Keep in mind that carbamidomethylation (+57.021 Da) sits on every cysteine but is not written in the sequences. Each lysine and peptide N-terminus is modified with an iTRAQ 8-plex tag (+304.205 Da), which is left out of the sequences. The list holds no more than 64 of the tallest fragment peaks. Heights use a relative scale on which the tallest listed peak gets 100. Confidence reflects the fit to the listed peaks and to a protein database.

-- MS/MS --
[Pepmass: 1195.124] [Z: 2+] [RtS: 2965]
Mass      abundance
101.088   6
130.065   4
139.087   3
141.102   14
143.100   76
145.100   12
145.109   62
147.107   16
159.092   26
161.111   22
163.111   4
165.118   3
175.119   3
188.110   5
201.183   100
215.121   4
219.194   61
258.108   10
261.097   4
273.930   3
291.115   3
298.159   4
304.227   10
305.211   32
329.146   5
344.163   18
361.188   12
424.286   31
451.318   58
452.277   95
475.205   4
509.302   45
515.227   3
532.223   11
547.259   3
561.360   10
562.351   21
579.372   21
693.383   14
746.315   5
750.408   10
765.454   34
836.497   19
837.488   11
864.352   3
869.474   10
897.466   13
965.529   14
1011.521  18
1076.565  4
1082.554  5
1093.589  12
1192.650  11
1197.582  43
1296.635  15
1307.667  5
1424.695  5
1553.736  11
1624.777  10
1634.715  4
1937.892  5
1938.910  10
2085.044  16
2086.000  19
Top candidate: FGPSGFNADVQEAWQK
Confidence in the match: very high
Modifications: only the fixed ones
Theoretical neutral mass: 2388.2324 Da
Explained intensity: 54%
Cleavages seen: 14 of 15
Taxon: Ctenopharyngodon idella
Precursor neutral mass: 2388.233 Da
Stretches of unproven order: P3-S4
Annotated peaks: 159.092 imm(W); 258.108 internal QE; 305.211 tag ion; 329.146 internal QEA; 424.286 a1; 451.318 y1; 452.277 b1; 509.302 b2; 561.360 y2-H2O; 562.351 y2-NH3; 579.372 y2; 693.383 b4; 750.408 b5; 765.454 y3; 836.497 y4; 869.474 a6; 897.466 b6; 965.529 y5; 1011.521 b7; 1076.565 y6-NH3; 1082.554 b8; 1093.589 y6; 1192.650 y7; 1197.582 b9; 1296.635 b10; 1307.667 y8; 1424.695 b11; 1553.736 b12; 1624.777 b13; 1938.910 b15

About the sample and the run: The proteins underwent trypsin digestion. Which instrument? Q Exactive.